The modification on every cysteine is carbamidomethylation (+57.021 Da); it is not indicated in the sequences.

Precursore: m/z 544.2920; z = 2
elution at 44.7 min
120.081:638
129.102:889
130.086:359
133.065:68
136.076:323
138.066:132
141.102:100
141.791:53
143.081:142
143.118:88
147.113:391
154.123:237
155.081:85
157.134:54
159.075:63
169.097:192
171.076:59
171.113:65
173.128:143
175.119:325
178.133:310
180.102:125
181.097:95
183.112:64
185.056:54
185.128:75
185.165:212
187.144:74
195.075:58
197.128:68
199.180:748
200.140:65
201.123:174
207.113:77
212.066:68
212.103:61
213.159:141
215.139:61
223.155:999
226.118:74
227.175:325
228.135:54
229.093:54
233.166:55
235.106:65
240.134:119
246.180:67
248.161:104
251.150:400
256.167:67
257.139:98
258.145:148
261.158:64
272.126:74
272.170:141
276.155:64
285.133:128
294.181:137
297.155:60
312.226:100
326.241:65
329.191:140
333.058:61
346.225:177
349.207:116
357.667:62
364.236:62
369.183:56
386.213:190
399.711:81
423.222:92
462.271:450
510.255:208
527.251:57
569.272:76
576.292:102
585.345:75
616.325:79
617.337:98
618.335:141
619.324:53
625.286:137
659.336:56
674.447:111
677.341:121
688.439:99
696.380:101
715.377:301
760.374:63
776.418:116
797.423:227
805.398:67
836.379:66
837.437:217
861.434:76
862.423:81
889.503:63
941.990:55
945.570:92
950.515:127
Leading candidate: HILVDSFEK
Estimated probability: 99%
Close rivals: none
Elemental formula: C50H78N12O15 | Calculated mass: 1086.5710 Da | Mass error: -1.4 ppm | Matched intensity: 33% | Cleavages seen: 8 of 8 | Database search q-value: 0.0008 | Neutral mass: 1086.569 Da
Fragment matches: 120.081 (imm F) | 129.102 (y1-H2O) | 130.086 (y1-NH3) | 147.113 (y1) | 223.155 (a2) | 251.150 (b2) | 258.145 (y2-H2O) | 276.155 (y2) | 326.241 (int(ILV)) | 346.225 (b3-H2O) | 364.236 (b3) | 423.222 (y3) | 510.255 (y4) | 625.286 (y5) | 837.437 (y7) | 950.515 (y8)

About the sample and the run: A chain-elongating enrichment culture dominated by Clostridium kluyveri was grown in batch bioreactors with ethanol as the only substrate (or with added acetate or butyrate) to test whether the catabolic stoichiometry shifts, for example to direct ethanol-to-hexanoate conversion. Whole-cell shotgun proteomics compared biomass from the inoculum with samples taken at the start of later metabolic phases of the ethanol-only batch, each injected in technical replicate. The sample: organism: Clostridium kluyveri-dominated enrichment culture; material: cell pellet; medium: mineral medium. Protease for the digest: trypsin. Instrument used: Q Exactive. Fragmentation used: HCD.